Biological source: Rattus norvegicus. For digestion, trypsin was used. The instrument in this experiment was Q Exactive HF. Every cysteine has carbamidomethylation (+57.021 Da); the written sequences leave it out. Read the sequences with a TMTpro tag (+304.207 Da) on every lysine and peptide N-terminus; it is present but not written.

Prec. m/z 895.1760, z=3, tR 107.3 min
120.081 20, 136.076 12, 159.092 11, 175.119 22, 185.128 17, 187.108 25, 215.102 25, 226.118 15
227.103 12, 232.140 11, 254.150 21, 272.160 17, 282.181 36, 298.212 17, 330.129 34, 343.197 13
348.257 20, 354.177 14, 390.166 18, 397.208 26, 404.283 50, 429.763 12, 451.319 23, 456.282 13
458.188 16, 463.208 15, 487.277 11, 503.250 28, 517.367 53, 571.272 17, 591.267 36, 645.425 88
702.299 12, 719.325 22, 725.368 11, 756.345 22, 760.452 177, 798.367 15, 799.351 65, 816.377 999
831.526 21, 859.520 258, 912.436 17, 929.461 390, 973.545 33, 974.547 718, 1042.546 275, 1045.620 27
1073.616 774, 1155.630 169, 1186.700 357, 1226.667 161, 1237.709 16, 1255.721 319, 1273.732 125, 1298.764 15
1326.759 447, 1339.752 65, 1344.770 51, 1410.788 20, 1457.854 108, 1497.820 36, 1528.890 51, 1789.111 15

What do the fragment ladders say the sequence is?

The precursor at m/z 895.1760 with charge 3+ has a neutral mass of 2682.506 Da.

y series (read from the C-terminus; start 19.018, water plus a proton):
y1 175.119: +156.101 = R
y2 232.140: +57.021 = G
y4 463.208: +231.068 = possibly A + C(+57.02)
y? 591.267: +128.059 = possibly Q, or A + G
y? 719.325: +128.058 = Q
y? 816.377: +97.052 = P
y? 929.461: +113.084 = L/I
y? 1042.546: +113.085 = L/I
y? 1155.630: +113.084 = L/I
y? 1226.667: +71.037 = A
y? 1339.752: +113.085 = L/I
y? 1410.788: +71.036 = A
y? 1497.820: +87.032 = S
Going from the last y ion to the whole peptide (MH+): 1185.69 = residues not identified by this step

b series from the N-terminal end, starting value H+ (1.007):
b1 404.283: +403.276 = V with the terminal +304.21
b2 517.367: +113.084 = L/I
b3 645.425: +128.058 = Q
b4 760.452: +115.027 = D
b5 859.520: +99.068 = V
b6 974.547: +115.027 = D
b7 1073.616: +99.069 = V
b8 1186.700: +113.084 = L/I
b9 1273.732: +87.032 = S
b10 1344.770: +71.038 = A
b11 1457.854: +113.084 = L/I
b12 1528.890: +71.036 = A

Together the steps give VLQDVDVLSALALLLPQ(128.059 Da)(231.068 Da)GR, with each open stretch written as its mass. Leu and Ile weigh the same, so both are written L.

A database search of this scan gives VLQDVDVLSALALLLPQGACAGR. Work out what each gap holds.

The gap of 128.059 is GA, calculated 128.059.
The gap of 231.068 is C[+57.0215]A, calculated 231.068.
Its calculated mass is 2682.506 Da, and the precursor gives 2682.506.

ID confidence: near certain, 99%
Annotation:
175.119	y1
185.128	int(AL)
187.108	int(DV-CO)
215.102	int(DV)
226.118	int(PQ)
232.140	y2
254.150	int(LSA-H2O)
272.160	int(LSA)
298.212	int(LAL)
330.129	int(DVD)
343.197	int(SALA)
354.177	int(PQGA)
404.283	b1
458.188	int(QDVD)
463.208	y4
517.367	b2
591.267	y6
645.425	b3
702.299	y7-NH3
719.325	y7
760.452	b4
799.351	y8-NH3
816.377	y8
831.526	a5
859.520	b5
912.436	y9-NH3
929.461	y9
974.547	b6
1042.546	y10
1045.620	a7
1073.616	b7
1155.630	y11
1186.700	b8
1226.667	y12
1255.721	b9-H2O
1273.732	b9
1326.759	b10-H2O
1339.752	y13
1344.770	b10
1410.788	y14
1457.854	b11
1497.820	y15
1528.890	b12